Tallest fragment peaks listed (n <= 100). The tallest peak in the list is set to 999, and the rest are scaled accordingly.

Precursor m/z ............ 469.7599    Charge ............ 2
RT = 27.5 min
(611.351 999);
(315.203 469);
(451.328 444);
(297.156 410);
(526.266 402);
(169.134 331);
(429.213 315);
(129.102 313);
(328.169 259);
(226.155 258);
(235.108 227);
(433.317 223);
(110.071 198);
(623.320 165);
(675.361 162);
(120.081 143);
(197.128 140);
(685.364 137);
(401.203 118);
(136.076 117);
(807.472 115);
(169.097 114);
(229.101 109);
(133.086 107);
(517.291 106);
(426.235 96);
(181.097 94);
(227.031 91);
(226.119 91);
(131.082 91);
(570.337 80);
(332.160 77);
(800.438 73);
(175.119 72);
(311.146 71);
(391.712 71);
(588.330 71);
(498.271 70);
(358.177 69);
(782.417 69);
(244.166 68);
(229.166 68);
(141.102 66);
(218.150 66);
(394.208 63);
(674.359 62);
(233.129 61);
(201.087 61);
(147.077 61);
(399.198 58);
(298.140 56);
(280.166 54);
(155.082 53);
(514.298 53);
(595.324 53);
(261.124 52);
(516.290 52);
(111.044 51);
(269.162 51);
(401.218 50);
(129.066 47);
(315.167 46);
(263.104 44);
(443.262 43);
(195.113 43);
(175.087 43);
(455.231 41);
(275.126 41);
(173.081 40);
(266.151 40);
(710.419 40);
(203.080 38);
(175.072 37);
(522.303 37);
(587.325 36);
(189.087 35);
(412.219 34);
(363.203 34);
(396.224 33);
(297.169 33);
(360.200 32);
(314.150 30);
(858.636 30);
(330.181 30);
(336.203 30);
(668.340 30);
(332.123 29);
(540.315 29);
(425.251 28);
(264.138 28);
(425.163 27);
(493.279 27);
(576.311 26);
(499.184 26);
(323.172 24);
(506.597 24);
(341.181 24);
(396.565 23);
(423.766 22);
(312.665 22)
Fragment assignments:
218.150  y2+
315.203  y3+
443.262  y4+
514.298  y5+
611.351  y6+
710.419  y7+
807.472  y8+
229.101  b2+
328.169  b3+
425.251  y4-H2O+
426.235  y4-NH3+
297.156  internal-PAQ
394.208  internal-PAQP
396.224  internal-VPAQ
493.279  internal-PVPAQ
522.303  internal-PAQPK
Assignment: MPVPAQPKA
Confidence in the match: very high, 99%
Modified residues: none
Calculated mass: 937.5055 Da
Precursor mass error: -0.3 ppm
Bonds covered: 7 of 8
Protein: Structure-specific endonuclease subunit MUS81 (MUS81, Q96NY9)
Location: 116-124
Organism: Homo sapiens

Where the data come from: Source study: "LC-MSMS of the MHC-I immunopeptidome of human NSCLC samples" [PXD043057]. Sample: Homo sapiens. Sample conditions: material: lung tumor tissue; clinical group: non-small cell lung carcinoma; extract: MHC class I immunoprecipitation (W6/32), eluted peptides. The analysis was done without digesting the sample with a protease. The spectra were recorded on orbitrap.